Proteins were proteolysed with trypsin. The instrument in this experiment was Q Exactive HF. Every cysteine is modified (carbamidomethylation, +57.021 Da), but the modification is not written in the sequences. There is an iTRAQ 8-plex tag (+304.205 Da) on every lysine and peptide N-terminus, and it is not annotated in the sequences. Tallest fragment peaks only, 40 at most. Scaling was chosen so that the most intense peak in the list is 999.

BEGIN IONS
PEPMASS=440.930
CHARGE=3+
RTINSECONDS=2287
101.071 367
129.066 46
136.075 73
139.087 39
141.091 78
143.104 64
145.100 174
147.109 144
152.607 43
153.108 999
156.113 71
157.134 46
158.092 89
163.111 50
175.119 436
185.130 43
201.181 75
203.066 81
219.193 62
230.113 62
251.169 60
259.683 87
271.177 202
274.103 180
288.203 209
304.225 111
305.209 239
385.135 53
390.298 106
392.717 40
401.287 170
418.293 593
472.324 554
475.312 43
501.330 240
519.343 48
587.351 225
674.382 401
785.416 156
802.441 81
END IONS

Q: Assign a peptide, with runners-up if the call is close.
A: {"LTQSN[Deamidated]AILR": "confident"}

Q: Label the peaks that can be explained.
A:
101.071  immonium Q
157.134  int. AI-CO
158.092  y1-NH3
175.119  y1
185.130  int. AI
203.066  int. SN[Deamidated]
230.113  int. TQ
271.177  y2-NH3
274.103  int. SN[Deamidated]A
288.203  y2
390.298  a1
392.717  y7-H2O++
401.287  y3
418.293  b1
472.324  y4
501.330  b2-H2O
519.343  b2
587.351  y5
674.382  y6
785.416  y7-NH3
802.441  y7

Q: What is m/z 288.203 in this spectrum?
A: m/z 288.203: y2, the last 2 residues (LR), charge 1+.

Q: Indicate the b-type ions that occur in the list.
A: b1 and b2.